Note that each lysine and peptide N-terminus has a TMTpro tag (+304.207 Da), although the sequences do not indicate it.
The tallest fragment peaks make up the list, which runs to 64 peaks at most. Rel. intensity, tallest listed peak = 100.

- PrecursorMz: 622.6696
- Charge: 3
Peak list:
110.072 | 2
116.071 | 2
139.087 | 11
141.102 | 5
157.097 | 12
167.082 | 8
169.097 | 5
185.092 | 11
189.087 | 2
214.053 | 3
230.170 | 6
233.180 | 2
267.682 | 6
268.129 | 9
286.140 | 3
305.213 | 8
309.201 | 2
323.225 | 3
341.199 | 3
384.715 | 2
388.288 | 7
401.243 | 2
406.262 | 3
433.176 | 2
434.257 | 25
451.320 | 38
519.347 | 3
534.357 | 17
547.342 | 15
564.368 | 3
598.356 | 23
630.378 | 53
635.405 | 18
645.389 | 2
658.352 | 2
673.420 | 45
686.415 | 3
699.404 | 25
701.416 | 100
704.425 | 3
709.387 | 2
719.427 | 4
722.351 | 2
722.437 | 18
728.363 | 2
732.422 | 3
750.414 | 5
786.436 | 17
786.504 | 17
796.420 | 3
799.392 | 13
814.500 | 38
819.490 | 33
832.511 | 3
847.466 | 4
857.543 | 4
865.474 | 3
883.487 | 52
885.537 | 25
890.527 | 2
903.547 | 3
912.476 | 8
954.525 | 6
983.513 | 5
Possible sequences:
#1 EIT(+79.97)ALAPSTM(+15.99)K, 0.99
Calculated monoisotopic mass: 1864.9866 Da; Bonds covered: 9 of 10; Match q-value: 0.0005; Residues the ladder does not order: T3-A4
Peak labels: int AP-CO at 141.102; int PS-CO at 157.097; int PS-H2O at 167.082; int AP at 169.097; int PS at 185.092; int ST at 189.087; int PST-H2O at 268.129; int PST at 286.140; intact tag at 305.213; y3-H2O^2+ at 341.199; y4-H2O^2+ at 384.715; a1 at 406.262; int PSTM(+15.99) at 433.176; b1 at 434.257; y1 at 451.320; a2 at 519.347; y2-CH4SO at 534.357; b2 at 547.342; y2 at 598.356; b3-H3PO4 at 630.378; y3-CH4SO at 635.405; y3 at 699.404; b4-H3PO4 at 701.416; y4-CH4SO at 722.437; y4 at 786.436; b4 at 799.392; b5-H3PO4 at 814.500; y5-CH4SO at 819.490; y5-H2O at 865.474; y5 at 883.487; b6-H3PO4 at 885.537; y6-CH4SO at 890.527; b5 at 912.476; y6 at 954.525; b6 at 983.513

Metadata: Sample species: Homo sapiens. The study looks for molecular signatures of myocardial recovery after left ventricular assist device (LVAD) support in heart failure. Paired pre- and post-LVAD left ventricular samples from responders and non-responders, plus non-failing control hearts, were profiled by TMTpro quantitative proteomics and phosphoproteomics. Recorded for this sample: material: left ventricular myocardium. Digestion enzyme: trypsin. Data were collected on Q Exactive HF-X. Fragment peaks have been charge-reduced to 1+ wherever their charge could be determined.